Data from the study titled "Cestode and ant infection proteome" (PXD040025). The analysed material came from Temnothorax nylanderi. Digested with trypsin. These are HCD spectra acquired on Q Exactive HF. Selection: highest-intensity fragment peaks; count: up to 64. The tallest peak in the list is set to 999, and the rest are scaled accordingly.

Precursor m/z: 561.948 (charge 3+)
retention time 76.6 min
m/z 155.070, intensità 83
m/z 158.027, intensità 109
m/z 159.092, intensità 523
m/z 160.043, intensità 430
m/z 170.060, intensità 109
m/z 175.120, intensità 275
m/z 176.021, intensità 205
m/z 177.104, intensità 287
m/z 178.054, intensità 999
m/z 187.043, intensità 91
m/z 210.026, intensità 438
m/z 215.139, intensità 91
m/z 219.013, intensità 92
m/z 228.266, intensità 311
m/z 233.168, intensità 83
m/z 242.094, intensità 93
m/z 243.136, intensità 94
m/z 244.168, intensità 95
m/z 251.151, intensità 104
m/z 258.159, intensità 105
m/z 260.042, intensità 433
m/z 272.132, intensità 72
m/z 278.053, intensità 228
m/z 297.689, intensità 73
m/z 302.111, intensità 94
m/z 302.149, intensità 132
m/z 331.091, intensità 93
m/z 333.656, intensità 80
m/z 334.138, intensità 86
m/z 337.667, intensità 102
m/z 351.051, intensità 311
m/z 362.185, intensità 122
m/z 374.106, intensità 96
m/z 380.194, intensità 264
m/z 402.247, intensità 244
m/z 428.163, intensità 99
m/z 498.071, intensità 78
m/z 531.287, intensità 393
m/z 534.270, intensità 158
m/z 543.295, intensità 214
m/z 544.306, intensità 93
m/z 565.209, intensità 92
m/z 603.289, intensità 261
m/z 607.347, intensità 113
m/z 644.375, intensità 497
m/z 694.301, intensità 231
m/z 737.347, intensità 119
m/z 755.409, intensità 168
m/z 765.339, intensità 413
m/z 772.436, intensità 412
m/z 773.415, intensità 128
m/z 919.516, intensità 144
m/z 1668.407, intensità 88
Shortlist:
#1 HLEPGC[+57.0215]AFQLELNR [0.99]
Mods: carbamidomethylation on C6
Molecular formula: C73H114N22O22S
Calculated monoisotopic mass: 1682.8199 Da
Intensity explained: 32%
Cleavages seen: 10 of 13
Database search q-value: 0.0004
Precursor neutral mass: 1682.822 Da
Residues the ladder does not order: H1-L2, P4-G5, L12-N13
Ion assignments: 175.120 [y1]; 251.151 [b2]; 362.185 [b3-H2O]; 380.194 [b3]; 402.247 [y3]; 531.287 [y4]; 534.270 [b5]; 644.375 [y5]; 694.301 [b6]; 737.347 [a7]; 755.409 [y6-NH3]; 765.339 [b7]; 772.436 [y6]